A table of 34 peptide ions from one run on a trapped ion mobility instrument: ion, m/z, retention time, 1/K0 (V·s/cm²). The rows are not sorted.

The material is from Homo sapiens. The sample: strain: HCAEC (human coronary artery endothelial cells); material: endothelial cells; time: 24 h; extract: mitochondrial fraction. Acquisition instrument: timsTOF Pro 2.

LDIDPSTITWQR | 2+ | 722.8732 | 36.8 min | 0.986
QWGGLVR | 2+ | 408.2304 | 17.8 min | 0.779
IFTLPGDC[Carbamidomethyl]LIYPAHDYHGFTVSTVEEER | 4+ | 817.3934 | 44.2 min | 0.954
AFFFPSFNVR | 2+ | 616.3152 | 45.9 min | 0.910
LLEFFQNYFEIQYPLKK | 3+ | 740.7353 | 50.3 min | 0.973
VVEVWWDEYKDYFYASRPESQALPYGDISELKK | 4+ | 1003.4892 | 45.9 min | 1.124
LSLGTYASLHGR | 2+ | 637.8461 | 20.6 min | 0.988
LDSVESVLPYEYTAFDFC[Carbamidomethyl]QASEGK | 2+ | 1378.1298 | 48.5 min | 1.331
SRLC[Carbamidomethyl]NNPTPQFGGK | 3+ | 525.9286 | 11.5 min | 0.736
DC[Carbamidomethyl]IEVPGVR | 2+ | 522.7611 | 22.5 min | 0.823
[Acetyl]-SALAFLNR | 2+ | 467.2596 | 20.1 min | 0.800
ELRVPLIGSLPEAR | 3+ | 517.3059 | 40.6 min | 0.797
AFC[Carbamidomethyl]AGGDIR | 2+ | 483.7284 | 12.2 min | 0.817
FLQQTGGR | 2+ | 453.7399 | 8.5 min | 0.786
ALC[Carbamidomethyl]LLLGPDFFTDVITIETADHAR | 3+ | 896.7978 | 53.3 min | 1.080
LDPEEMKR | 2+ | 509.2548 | 8.9 min | 0.831
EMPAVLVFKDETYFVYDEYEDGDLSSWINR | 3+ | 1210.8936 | 52.0 min | 1.121
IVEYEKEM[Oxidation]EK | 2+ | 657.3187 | 7.8 min | 0.938
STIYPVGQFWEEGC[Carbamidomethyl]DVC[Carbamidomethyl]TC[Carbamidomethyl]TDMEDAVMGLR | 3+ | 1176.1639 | 50.4 min | 1.098
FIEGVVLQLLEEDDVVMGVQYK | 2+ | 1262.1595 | 53.8 min | 1.324
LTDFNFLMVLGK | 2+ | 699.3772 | 50.9 min | 0.971
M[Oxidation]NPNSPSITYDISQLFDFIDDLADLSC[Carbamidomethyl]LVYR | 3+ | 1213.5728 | 54.7 min | 1.280
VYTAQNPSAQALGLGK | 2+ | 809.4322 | 23.4 min | 1.051
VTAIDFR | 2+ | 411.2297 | 18.5 min | 0.770
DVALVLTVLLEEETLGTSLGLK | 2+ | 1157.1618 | 54.6 min | 1.414
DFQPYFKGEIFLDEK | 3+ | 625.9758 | 41.3 min | 0.810
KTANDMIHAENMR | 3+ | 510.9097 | 9.8 min | 0.827
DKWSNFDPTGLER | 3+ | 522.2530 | 28.5 min | 0.772
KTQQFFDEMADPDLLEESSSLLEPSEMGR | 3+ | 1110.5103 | 49.6 min | 1.089
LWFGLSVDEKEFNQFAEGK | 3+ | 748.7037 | 46.2 min | 0.959
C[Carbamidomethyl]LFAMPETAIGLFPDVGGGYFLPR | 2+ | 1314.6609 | 53.4 min | 1.332
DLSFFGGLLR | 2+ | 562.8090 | 50.2 min | 0.909
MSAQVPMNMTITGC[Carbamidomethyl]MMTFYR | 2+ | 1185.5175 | 47.4 min | 1.250
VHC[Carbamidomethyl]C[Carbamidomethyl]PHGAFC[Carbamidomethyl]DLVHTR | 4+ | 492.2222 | 13.9 min | 0.821